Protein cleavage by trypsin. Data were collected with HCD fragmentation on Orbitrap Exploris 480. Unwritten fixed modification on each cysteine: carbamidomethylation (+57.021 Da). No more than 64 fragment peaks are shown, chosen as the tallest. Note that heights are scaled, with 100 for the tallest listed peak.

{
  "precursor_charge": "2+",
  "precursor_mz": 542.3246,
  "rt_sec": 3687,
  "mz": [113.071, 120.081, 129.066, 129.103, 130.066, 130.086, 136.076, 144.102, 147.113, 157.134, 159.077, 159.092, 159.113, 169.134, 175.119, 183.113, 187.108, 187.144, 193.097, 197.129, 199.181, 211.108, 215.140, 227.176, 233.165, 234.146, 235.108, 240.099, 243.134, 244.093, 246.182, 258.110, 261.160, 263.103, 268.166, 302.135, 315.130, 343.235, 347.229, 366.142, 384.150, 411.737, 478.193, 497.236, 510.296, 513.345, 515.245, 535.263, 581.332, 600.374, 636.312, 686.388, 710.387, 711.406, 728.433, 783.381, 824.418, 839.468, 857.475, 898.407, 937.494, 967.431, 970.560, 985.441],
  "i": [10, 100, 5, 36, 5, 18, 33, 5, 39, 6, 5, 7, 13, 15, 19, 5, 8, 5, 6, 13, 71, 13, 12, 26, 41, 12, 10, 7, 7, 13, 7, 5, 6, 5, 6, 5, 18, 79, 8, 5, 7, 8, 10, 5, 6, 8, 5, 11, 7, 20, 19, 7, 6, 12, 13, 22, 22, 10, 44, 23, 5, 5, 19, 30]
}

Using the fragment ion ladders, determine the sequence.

The neutral mass calculated from the precursor m/z 542.3246 and charge 2+ is 1082.635 Da.

y ladder, starting at 19.018 for water plus a proton, read from the C-terminus:
y1 147.113: +128.095 = K
y2 246.182: +99.069 = V
y3 343.235: +97.053 = P
y5 513.345: +170.110 = possibly A + V, or G + L/I
y6 600.374: +87.029 = S
y7 728.433: +128.059 = Q
y8 857.475: +129.042 = E
y9 970.560: +113.085 = L/I
Final y -> MH+: 113.08 = L/I

These singly charged ions give only part of the sequence: LLEQS[170.110 Da]PVK. Any L could be I.

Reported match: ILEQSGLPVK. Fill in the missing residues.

The gap of 170.110 is GL, calculated 170.106.
Total: 1082.634 Da calculated, 1082.635 Da from the precursor.

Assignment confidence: confident
What each peak is:
* 129.10 = y1-H2O
* 130.09 = y1-NH3
* 147.11 = y1
* 199.18 = a2
* 227.18 = b2
* 246.18 = y2
* 268.17 = int(GLP)
* 343.24 = y3
* 513.35 = y5
* 600.37 = y6
* 711.41 = y7-NH3
* 728.43 = y7
* 839.47 = y8-H2O
* 857.48 = y8
* 970.56 = y9
Apparently also in the isolation window: VSDFTSSWR (2+), giving y1 175.12, b2 187.11, b3 302.14, y4 535.26, y5 636.31, y6 783.38, y7 898.41, y8 985.44